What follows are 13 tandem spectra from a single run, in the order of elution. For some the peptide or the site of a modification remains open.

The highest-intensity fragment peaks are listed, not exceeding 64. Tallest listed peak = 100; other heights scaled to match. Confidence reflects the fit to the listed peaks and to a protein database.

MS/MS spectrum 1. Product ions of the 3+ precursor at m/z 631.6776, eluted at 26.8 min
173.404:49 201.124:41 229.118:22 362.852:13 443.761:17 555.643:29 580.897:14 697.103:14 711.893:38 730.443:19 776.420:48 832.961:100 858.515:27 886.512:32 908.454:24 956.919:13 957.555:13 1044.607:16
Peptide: DIIEAASHVAPGQTSLKR (90%)
Peak labels: y8 (886.512) | y8++ (443.761) | y9 (957.555) | y14++ (711.893) | y15++ (776.420) | y16++ (832.961) | y16+++ (555.643) | b2 (229.118) | a2 (201.124)

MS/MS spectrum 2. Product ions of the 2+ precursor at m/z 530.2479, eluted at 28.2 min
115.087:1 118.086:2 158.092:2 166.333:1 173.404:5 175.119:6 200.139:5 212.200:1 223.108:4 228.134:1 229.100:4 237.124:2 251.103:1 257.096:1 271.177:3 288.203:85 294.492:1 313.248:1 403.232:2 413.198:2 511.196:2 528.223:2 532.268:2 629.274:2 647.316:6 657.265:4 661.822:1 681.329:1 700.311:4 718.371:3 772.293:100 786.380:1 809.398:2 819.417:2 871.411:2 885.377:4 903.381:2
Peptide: C[Pyro-carbamidomethyl]LRDEDLR (75%)
Peak labels: y1 (175.119) | y2 (288.203) | y3 (403.232) | y4 (532.268) | b2 (257.096) | b3 (413.198) | b4 (528.223) | b5 (657.265) | b6 (772.293) | b7 (885.377) | y1-NH3 (158.092) | y2-NH3 (271.177) | y6-NH3 (786.380) | b4-NH3 (511.196) | a2 (229.100) | a5 (629.274)

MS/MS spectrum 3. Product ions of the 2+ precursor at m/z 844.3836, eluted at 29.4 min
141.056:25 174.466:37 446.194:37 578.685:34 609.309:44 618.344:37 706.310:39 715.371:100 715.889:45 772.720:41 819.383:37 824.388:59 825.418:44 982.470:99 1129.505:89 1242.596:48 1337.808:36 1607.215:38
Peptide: SATDALM[Oxidation]SASQGFTQ[Deamidated]R (80%)
Peak labels: y5 (609.309) | y7 (824.388) | y9 (982.470) | y10 (1129.505) | y11 (1242.596) | b5 (446.194) | b7 (706.310)

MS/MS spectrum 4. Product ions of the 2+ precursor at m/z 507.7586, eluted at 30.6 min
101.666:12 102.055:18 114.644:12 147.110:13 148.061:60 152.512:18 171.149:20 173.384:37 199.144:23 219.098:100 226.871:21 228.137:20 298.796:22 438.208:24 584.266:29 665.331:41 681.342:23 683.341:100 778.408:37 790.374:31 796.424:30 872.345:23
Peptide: QPDGSVVLAE (90%)
Peak labels: y1 (148.061) | y2 (219.098) | b6 (584.266) | b7 (683.341) | b8 (796.424) | b7-H2O (665.331) | b8-H2O (778.408) | int(VV-CO) (171.149) | int(VV) (199.144) | Imm-E (102.055)

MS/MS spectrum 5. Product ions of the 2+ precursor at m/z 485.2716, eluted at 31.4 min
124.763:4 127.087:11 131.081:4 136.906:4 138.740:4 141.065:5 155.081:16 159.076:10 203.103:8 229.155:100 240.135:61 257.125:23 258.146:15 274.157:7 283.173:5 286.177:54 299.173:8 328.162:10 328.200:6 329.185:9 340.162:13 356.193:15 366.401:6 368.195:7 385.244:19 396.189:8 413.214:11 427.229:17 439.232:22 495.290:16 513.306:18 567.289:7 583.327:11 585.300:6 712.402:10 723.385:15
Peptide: GTVAGAQVGPL (99%)
Peak labels: y2 (229.155) | y3 (286.177) | y4 (385.244) | y5 (513.306) | y8 (712.402) | b2 (159.076) | b3 (258.146) | b4 (329.185) | b7 (585.300) | b2-H2O (141.065) | b3-H2O (240.135) | b5-H2O (368.195) | b6-H2O (439.232) | b7-H2O (567.289) | b9-H2O (723.385) | a2 (131.081) | int(GP-CO) (127.087) | int(GP) (155.081) | int(GAQ) (257.125) | int(AQV) (299.173) | int(AGAQ) (328.162) | int(GAQV) (356.193)

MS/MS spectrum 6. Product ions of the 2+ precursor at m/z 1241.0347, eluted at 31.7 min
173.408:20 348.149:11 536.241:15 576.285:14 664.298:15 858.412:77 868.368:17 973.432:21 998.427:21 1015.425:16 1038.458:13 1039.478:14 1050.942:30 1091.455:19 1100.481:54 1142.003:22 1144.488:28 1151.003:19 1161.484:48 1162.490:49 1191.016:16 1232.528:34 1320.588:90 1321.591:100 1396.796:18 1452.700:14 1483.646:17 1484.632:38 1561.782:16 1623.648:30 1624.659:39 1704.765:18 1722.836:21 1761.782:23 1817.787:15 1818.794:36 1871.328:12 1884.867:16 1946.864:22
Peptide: TPSYSGAGGGYYPSYDPNGHAVTY (90%)
Peak labels: y8 (858.412) | y9 (973.432) | y12 (1320.588) | y13 (1483.646) | y17 (1817.787) | y22++ (1142.003) | b5 (536.241) | b7 (664.298) | b11 (998.427) | b12 (1161.484) | b16 (1623.648) | b22-NH3++ (1091.455) | p-NH3++ (1232.528) | b12 M+1 (1162.490) | y12 M+1 (1321.591) | b16 M+1 (1624.659)

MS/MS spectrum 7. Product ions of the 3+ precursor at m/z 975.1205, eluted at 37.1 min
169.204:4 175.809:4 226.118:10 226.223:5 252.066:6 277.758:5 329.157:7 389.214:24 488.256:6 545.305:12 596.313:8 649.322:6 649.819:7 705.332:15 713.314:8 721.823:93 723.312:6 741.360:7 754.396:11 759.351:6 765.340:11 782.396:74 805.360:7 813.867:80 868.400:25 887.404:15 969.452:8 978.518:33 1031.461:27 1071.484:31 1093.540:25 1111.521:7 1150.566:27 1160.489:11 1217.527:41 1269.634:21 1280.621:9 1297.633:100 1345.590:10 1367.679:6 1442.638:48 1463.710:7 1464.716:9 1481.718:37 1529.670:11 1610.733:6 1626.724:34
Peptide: DGRPLGWPVN[Deamidated]GFPSPQGEYYC[Carbamidomethyl]GVGGQK (99%)
Peak labels: y4 (389.214) | y6 (545.305) | y7 (705.332) | y8 (868.400) | y9 (1031.461) | y11 (1217.527) | y12 (1345.590) | y13 (1442.638) | y13++ (721.823) | y14 (1529.670) | y14++ (765.340) | y15 (1626.724) | y15++ (813.867) | y16++ (887.404) | y20++ (1071.484) | b3 (329.157) | b6 (596.313) | b7 (782.396) | b9 (978.518) | b10 (1093.540) | b11 (1150.566) | b12 (1297.633) | b12++ (649.322) | b14 (1481.718) | b14++ (741.360) | y13-NH3++ (713.314) | y15-NH3++ (805.360) | b14-H2O (1463.710) | a7 (754.396) | a12 (1269.634) | p-NH3+++ (969.452) | int(PQ) (226.118) | b12++ M+1 (649.819) | b14-H2O M+1 (1464.716)

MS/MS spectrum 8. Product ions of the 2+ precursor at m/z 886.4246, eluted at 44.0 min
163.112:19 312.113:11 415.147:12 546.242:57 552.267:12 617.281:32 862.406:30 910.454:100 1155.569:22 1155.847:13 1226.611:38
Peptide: YFPEPDLPPVAPDSDL (60%)
Peak labels: y5 (546.242) | y6 (617.281) | y9 (910.454) | b7 (862.406) | b10 (1155.569) | b11 (1226.611) | int(PDSD) (415.147) | int(PEPDL) (552.267)

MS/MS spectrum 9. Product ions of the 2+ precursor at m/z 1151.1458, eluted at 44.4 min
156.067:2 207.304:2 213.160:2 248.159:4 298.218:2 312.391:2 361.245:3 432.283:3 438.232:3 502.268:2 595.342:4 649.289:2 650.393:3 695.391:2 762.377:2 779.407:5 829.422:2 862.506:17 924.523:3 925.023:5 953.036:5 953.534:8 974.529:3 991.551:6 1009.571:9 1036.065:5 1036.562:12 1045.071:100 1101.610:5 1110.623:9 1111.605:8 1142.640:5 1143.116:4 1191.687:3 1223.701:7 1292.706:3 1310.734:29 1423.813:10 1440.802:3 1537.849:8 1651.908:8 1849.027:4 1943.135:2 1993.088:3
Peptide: VLPSGPVNNISLTFPVAYAITK (99%)
Peak labels: y2 (248.159) | y3 (361.245) | y4 (432.283) | y5 (595.342) | y8 (862.506) | y9 (1009.571) | y10 (1110.623) | y11 (1223.701) | y12 (1310.734) | y13 (1423.813) | y14 (1537.849) | y15 (1651.908) | y17++ (924.523) | y18++ (953.036) | y20++ (1045.071) | y21++ (1101.610) | b2 (213.160) | b7 (650.393) | b10 (991.551) | b12 (1191.687) | b13 (1292.706) | y20-H2O++ (1036.065) | y20-NH3++ (1036.562) | b10-NH3 (974.529) | p-NH3++ (1142.640) | int(PSGPV) (438.232) | int(PVAYA) (502.268) | y17++ M+1 (925.023) | y18++ M+1 (953.534)

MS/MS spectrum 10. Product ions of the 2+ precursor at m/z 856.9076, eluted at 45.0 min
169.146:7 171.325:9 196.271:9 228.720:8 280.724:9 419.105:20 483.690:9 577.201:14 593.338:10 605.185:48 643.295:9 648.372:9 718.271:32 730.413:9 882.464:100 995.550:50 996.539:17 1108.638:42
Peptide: C[Pyro-carbamidomethyl]M[Oxidation]AGWLLPLMGHATR (35%)
Peak labels: y8 (882.464) | y9 (995.550) | y10 (1108.638) | b4 (419.105) | b5 (605.185) | b6 (718.271)

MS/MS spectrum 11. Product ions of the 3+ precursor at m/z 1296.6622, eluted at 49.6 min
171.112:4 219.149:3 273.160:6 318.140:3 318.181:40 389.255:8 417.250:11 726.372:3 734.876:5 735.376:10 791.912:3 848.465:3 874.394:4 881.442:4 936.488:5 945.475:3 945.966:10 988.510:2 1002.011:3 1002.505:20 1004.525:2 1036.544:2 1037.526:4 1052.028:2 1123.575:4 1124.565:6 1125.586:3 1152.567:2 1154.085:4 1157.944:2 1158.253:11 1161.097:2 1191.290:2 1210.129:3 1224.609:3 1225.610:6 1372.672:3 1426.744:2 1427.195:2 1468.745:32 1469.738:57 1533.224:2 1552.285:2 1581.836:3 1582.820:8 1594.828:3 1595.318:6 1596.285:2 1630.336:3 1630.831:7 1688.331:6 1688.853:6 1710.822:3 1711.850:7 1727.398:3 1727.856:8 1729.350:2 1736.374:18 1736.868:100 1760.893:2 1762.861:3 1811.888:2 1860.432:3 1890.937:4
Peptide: AVFVPNASYSGPVKPSLSQ[Deamidated]FVELPFTSTSAEFN[Deamidated]VLR (50%)
Peak labels: y8 (936.488) | y9 (1037.526) | y10 (1124.565) | y11 (1225.610) | y12 (1372.672) | y13 (1469.738) | y13++ (735.376) | y14 (1582.820) | y14++ (791.912) | y15 (1711.850) | y26++ (1426.744) | y29++ (1595.318) | y30++ (1630.831) | y32++ (1736.374) | b2 (171.112) | b3 (318.181) | b4 (417.250) | b23++ (1210.129) | y13-H2O++ (726.372) | y32-H2O++ (1727.398) | y32-NH3++ (1727.856) | a4 (389.255)

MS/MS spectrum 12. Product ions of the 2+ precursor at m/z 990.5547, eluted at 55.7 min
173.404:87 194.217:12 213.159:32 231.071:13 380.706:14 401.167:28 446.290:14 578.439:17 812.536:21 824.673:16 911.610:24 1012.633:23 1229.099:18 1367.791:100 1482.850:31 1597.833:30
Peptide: VIVADDPEETVAAVLGILR (90%)
Peak labels: y8 (812.536) | y9 (911.610) | y10 (1012.633) | y13 (1367.791) | y15 (1597.833) | b2 (213.159) | int(VADD) (401.167)

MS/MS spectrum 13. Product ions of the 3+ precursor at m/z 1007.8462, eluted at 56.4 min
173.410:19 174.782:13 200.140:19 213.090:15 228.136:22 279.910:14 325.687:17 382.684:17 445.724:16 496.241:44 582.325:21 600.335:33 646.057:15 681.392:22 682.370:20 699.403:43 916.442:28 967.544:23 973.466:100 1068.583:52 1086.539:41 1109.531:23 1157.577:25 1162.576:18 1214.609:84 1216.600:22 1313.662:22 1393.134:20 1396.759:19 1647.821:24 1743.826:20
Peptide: NIATTVVPDAFFVGEFVGAIGSGYIADKY (90%)
Peak labels: y4 (496.241) | y8 (916.442) | y9 (973.466) | y10 (1086.539) | y11 (1157.577) | y12 (1214.609) | y13 (1313.662) | b2 (228.136) | b6 (600.335) | b7 (699.403) | b6-H2O (582.325) | b7-H2O (681.392) | b7-NH3 (682.370) | a2 (200.140)

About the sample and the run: Material from Ferrimicrobium acidiphilum DSM 19497 was analysed. The sample: strain: DSM 19497; material: cells. Enzyme used for proteolysis: trypsin. The peptide ions were fragmented by HCD; the mass spectrometer was Orbitrap Fusion.